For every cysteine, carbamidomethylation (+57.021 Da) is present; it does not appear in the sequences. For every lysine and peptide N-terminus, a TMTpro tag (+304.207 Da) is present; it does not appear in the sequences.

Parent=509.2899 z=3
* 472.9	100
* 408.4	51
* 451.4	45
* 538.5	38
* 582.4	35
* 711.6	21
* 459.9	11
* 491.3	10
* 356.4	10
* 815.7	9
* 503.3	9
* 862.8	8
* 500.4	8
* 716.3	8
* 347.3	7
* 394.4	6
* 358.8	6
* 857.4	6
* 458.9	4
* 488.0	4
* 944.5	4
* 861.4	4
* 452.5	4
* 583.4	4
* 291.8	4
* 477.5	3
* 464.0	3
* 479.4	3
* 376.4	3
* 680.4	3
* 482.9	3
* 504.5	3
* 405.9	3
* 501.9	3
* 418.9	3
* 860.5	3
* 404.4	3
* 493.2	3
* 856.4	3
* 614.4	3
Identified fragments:
451.4	y1
582.4	y2
291.8	y2(2+)
711.6	y3
356.4	y3(2+)
405.9	y4(2+)
376.4	b1
716.3	b4
358.8	b4(2+)
815.7	b5
408.4	b5(2+)
944.5	b6
472.9	b6(2+)
538.5	b7(2+)
503.3	p-H2O(3+)
452.5	y1 13C
Hits:
1) APQDVEMK: very strong
Modified residues: only the fixed ones; Elemental formula: C54[13C]14H114N12[15N]4O20S; Theoretical neutral mass: 1524.8467 Da; Matched intensity: 76%; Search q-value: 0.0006; Observed mass: 1524.848 Da; Order taken from the database: P2-D4

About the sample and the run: The sample originates from Homo sapiens. Sample details: material: cultured cells; health: pancreatic ductal adenocarcinoma (KRAS mutant); extract: total peptides (global proteome); multiplexed conditions: SCH772984 1 uM vs vehicle (DMSO), 1 h and 24 h; fraction: 15. Protein digestion was performed with trypsin. Instrument: Orbitrap Fusion Lumos (fragmentation by CID). Fragment tolerance: 0.5 m/z.